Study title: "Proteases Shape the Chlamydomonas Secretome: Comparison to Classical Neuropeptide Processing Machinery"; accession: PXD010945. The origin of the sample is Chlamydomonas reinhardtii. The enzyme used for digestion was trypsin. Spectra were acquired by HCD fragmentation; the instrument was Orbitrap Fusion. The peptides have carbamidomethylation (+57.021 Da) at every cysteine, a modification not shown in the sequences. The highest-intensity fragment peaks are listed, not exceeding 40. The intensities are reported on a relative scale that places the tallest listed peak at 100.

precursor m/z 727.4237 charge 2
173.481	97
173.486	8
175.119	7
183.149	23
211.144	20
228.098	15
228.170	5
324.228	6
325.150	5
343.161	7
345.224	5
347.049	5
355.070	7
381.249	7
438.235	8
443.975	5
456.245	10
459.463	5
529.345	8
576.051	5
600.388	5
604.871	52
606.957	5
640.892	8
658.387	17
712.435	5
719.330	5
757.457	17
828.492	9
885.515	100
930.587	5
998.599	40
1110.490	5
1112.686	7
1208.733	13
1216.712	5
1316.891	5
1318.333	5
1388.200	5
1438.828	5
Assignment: SSAPLLGAVEALVAR - 99%
Formula: C64H112N18O20
Precursor mass error: +1.9 ppm
Matched intensity: 64%
Cleavages seen: 10 of 14
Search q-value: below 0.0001
Protein: Protein OSCP1 (CHLRE_17g732100v5, A0A2K3CR17)
Position in protein: 128-142
Protein's organism: Chlamydomonas reinhardtii
Order not fixed by the main ion series: S1-A3, A11-L12, V13-A14
Peak assignments:
175.12 y1
183.15 internal PL-CO
211.14 internal PL
228.10 b3-H2O
324.23 internal PLL
325.15 b4-H2O
343.16 b4
345.22 y3
381.25 internal PLLG
438.24 b5-H2O
456.25 b5
529.35 y5
604.87 y12++
658.39 y6
757.46 y7
828.49 y8
885.52 y9
998.60 y10
1208.73 y12